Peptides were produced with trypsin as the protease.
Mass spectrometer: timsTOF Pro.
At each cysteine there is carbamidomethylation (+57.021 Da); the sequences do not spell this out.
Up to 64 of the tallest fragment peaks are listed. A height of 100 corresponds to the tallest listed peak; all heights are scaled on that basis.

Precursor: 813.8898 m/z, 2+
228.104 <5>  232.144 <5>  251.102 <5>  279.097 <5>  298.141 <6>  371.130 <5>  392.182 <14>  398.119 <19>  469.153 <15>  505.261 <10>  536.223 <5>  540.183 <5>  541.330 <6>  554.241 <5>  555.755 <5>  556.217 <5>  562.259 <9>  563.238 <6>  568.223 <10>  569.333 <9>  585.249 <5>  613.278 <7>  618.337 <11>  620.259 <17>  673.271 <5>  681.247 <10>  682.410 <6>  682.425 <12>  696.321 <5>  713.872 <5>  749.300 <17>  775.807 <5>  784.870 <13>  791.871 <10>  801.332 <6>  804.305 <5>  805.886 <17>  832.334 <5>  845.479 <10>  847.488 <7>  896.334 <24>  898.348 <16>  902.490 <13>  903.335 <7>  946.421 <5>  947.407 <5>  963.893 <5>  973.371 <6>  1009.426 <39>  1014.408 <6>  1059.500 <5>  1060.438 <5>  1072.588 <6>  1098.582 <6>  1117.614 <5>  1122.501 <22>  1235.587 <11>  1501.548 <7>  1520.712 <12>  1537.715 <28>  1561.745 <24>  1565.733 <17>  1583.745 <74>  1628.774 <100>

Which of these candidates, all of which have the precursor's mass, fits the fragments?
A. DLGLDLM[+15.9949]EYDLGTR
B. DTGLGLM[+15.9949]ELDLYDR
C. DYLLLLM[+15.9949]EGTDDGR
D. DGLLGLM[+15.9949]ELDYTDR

Choose C, DYLLLLM[+15.9949]EGTDDGR.

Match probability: 0.99
Peak annotations: y_9+ = 1009.426 | y_8+ = 896.334 | y_10+ = 1122.501 | y_6+ = 620.259 | y_7+ = 749.300 | b_3+ = 392.182 | y_11+ = 1235.587 | b_4+ = 505.261 | y_5+ = 563.238 | a_2+ = 251.102 | b_2+ = 279.097 | y_8-CH4SO+ = 832.334